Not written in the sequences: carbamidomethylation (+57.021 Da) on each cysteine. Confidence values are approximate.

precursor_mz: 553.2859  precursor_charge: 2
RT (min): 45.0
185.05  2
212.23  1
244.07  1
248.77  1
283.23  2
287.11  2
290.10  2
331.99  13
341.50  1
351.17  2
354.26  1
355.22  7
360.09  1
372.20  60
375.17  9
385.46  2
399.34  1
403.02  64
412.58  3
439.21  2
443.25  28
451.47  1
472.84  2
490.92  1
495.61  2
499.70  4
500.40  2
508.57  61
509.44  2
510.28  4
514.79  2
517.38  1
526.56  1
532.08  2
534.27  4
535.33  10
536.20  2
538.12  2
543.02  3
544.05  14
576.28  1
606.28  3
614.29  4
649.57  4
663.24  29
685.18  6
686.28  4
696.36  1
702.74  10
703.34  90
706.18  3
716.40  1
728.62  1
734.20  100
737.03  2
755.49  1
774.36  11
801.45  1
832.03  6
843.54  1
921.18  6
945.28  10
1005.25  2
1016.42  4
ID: AIFAPYAPNAA
ID confidence: 99%
Runners-up: none
Molecular formula: C53H76N12O14
Backbone bonds with an ion: 8 of 10
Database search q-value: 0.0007
Protein match: UMP-CMP kinase 4 (Os02g0778400, Q6K7H2)
Location: 204-214
Measured neutral mass: 1104.557 Da
Peak assignments: y4 at 372.20, y5 at 443.25, y6 at 606.28, y7 at 703.34, y8 at 774.36, y9 at 921.18, b3 at 331.99, b4 at 403.02, b5 at 500.40, b6 at 663.24, b7 at 734.20, b9 at 945.28, b10 at 1016.42, y7-H2O at 685.18, a4 at 375.17, precursor-H2O²⁺ at 544.05

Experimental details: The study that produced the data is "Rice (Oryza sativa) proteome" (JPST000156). Sample: Oryza sativa. Sample conditions: material: undifferentiated cultured cells; extract: tryptic digest; fraction: SCX flow-through. Proteolytic enzyme: trypsin. Recorded with CID fragmentation (instrument: LTQ Orbitrap). Expect fragment mass errors of up to 0.5 m/z.